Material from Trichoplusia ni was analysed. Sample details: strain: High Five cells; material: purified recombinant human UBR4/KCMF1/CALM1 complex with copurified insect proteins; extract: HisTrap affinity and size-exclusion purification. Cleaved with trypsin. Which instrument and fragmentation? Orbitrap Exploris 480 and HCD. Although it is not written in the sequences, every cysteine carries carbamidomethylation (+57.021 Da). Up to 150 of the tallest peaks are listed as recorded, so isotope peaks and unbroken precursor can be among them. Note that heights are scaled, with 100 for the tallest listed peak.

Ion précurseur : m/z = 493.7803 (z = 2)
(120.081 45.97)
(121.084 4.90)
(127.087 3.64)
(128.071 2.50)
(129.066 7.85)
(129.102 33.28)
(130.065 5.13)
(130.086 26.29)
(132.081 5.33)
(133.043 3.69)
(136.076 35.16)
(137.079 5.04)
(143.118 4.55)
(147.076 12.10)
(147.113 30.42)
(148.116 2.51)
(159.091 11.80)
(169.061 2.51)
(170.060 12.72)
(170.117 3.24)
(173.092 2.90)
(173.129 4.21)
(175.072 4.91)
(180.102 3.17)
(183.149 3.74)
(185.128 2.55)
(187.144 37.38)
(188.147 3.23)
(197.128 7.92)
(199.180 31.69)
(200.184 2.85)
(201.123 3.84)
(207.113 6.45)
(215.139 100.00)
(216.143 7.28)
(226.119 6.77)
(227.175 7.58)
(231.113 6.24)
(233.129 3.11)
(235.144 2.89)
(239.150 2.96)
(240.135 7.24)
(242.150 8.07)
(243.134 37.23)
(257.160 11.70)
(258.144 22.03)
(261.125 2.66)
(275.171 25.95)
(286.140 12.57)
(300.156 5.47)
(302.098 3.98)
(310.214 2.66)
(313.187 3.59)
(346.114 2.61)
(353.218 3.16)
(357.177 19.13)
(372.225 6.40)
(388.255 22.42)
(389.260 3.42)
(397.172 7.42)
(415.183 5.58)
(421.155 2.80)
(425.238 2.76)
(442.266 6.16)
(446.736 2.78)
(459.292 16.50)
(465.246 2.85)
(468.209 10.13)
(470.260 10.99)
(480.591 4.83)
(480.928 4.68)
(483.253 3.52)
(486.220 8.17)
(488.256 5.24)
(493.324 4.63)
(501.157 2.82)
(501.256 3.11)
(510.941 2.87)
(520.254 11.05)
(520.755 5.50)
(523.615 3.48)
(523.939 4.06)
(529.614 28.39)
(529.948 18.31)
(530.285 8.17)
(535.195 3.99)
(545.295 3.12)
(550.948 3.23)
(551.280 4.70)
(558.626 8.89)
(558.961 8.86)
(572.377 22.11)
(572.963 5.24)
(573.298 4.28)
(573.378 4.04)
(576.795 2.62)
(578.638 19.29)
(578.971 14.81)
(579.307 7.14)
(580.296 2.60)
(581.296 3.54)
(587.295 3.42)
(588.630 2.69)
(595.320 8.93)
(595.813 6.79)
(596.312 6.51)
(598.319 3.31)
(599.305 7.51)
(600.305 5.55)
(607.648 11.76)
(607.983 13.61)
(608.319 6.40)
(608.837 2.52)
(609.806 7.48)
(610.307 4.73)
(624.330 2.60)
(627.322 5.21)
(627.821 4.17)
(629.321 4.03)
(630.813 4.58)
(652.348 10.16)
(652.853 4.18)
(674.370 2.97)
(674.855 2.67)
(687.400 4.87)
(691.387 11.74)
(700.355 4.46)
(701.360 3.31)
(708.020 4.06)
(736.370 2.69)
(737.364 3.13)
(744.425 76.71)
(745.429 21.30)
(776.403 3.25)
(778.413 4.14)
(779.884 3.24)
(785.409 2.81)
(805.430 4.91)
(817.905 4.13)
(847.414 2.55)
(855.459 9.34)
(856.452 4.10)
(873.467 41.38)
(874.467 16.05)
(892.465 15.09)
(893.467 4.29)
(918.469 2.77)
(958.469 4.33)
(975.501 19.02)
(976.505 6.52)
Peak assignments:
y1-H2O: 129.102
y1-NH3: 130.086
y1: 147.113
y1+i: 148.116
a2: 215.139
a2+i: 216.143
b2: 243.134
y2-H2O: 257.160
y2-NH3: 258.144
y2: 275.171
internal GDL: 286.140
b3: 300.156
internal EGD: 302.098
internal ALQ: 313.187
internal GDLA: 357.177
y3: 388.255
y3+i: 389.260
b4-H2O: 397.172
b4: 415.183
y4-NH3: 442.266
y4: 459.292
y5: 572.377
y5+i: 573.378
b6-H2O: 581.296
b6: 599.305
b6+i: 600.305
y6: 687.400
y7: 744.425
y7+i: 745.429
y8-H2O: 855.459
y8: 873.467
y8+i: 874.467
Sequences that fit:
#1 LEGDLALQK - confident, 99%
Modified residues: none
Elemental formula: C43H75N11O15
Error: +1.7 ppm
Matched intensity: 43%
Bond coverage: 8 of 8
Measured neutral mass: 985.546 Da